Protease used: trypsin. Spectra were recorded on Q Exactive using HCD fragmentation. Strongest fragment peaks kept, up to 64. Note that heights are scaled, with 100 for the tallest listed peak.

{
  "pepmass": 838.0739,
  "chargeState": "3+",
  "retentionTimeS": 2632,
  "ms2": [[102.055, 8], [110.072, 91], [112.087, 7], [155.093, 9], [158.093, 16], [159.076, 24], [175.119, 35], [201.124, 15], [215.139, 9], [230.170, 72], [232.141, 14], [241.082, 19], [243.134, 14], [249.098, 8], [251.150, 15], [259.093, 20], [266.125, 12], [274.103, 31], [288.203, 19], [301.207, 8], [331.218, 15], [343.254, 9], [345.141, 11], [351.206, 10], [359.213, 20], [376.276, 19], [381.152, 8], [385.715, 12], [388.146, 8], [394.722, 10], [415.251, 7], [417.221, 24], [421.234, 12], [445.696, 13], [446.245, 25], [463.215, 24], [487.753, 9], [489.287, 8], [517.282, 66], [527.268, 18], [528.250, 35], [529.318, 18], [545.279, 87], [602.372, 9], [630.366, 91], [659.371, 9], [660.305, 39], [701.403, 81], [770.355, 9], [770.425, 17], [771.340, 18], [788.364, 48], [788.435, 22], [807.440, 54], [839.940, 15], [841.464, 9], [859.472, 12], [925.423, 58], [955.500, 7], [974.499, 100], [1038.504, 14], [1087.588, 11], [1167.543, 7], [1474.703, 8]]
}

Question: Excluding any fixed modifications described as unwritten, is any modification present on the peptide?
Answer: Yes. Modification entry: a TMT 6/10/11-plex tag on the N-terminus.

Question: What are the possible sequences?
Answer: (+229.16)-ESALASADLEEELHQDQGQGR - secure, 99%

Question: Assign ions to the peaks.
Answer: 175.119 is y1, 232.141 is y2, 417.221 is y4, 545.279 is y5, 660.305 is y6, 788.364 is y7, 925.423 is y8, 463.215 is y8++, 1038.504 is y9, 1167.543 is y10, 359.213 is b1, 446.245 is b2, 517.282 is b3, 630.366 is b4, 701.403 is b5, 788.435 is b6, 859.472 is b7, 974.499 is b8, 1087.588 is b9, 1474.703 is b12, 158.093 is y1-NH3, 528.250 is y5-NH3, 770.355 is y7-H2O, 771.340 is y7-NH3, 770.425 is b6-H2O, 841.464 is b7-H2O, 331.218 is a1, 489.287 is a3, 602.372 is a4, 159.076 is int SA, 215.139 is int LE-CO, 241.082 is int EE-H2O, 243.134 is int LE, 251.150 is int LH, 259.093 is int EE, 266.125 is int HQ, 274.103 is int SAD, 345.141 is int ASAD, 381.152 is int HQD, 102.055 is immonium E, 110.072 is immonium H, 112.087 is immonium R-NH3, 230.170 is intact tag

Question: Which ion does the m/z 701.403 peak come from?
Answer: The identity of the m/z 701.403 peak is b5: the first 5 residues (ESALA), charge 1+.

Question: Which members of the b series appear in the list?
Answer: b1, b2, b3, b4, b5, b6, b7, b8, b9 and b12.